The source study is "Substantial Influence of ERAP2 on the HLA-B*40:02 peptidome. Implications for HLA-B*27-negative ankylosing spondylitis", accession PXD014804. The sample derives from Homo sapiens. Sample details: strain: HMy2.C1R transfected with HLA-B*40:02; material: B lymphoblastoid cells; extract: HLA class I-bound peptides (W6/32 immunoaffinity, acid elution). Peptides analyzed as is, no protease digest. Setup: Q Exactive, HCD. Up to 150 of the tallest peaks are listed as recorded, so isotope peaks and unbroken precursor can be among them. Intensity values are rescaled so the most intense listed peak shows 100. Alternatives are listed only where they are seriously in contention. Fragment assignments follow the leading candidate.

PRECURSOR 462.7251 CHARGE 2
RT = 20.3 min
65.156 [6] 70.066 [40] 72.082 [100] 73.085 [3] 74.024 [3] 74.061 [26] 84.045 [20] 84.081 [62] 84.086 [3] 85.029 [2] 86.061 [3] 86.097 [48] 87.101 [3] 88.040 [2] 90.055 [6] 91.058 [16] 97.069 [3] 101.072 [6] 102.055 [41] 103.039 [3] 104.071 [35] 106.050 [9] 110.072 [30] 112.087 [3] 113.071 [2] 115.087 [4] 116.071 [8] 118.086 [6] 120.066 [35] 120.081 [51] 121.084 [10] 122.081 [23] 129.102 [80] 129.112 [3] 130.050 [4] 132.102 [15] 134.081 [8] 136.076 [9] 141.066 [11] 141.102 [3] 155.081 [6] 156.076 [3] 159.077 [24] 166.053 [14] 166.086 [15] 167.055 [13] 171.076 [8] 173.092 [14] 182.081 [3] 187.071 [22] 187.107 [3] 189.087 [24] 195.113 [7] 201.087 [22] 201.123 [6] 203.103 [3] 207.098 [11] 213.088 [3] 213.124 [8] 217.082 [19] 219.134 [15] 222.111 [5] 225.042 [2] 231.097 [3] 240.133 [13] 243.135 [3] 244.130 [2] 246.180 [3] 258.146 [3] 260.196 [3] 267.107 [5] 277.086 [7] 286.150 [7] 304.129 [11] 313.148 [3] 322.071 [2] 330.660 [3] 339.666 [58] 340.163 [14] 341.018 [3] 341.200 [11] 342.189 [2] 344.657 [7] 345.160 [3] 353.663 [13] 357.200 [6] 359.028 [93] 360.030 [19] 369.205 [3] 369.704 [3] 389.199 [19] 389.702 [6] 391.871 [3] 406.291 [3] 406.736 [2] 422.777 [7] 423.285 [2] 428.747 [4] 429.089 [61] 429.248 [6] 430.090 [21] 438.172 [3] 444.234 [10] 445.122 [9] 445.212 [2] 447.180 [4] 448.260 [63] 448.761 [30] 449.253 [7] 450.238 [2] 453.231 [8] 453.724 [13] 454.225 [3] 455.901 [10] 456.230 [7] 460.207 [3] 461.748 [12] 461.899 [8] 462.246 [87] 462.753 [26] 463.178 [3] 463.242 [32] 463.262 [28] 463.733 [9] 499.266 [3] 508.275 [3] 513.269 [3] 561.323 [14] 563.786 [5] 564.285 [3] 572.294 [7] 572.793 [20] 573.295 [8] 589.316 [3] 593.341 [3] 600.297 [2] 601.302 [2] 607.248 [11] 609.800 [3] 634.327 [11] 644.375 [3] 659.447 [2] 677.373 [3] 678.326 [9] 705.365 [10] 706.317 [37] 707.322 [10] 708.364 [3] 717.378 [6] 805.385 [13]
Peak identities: imm. V = 72.082, imm. V iso1 = 73.085, imm. T = 74.061, imm. E-18 = 84.045, y1-18 = 102.055, imm. R-17 = 112.087, y1 = 120.066, imm. R = 129.112, a2 = 189.087, y2-18 = 201.123, b2 = 217.082, y2 = 219.134, b5^2+ = 304.129, b6-18^2+ = 344.657, b6-18^2+ iso1 = 345.160, b6^2+ = 353.663, precursor-18^2+ = 453.724, precursor-18^2+ iso1 = 454.225, b5 = 607.248, y6-64 = 644.375, a6 = 678.326, b6 = 706.317, b6 iso1 = 707.322, y6 = 708.364, b7 = 805.385
Match: SESRM[Oxidation]VVT (good, 95%)
Modifications: oxidation on M5; Formula: C36H65N11O15S; Calculated mass: 923.4382 Da; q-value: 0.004; Neutral mass: 923.436 Da; Residues whose order the peaks leave open: S1-E2, S3-M5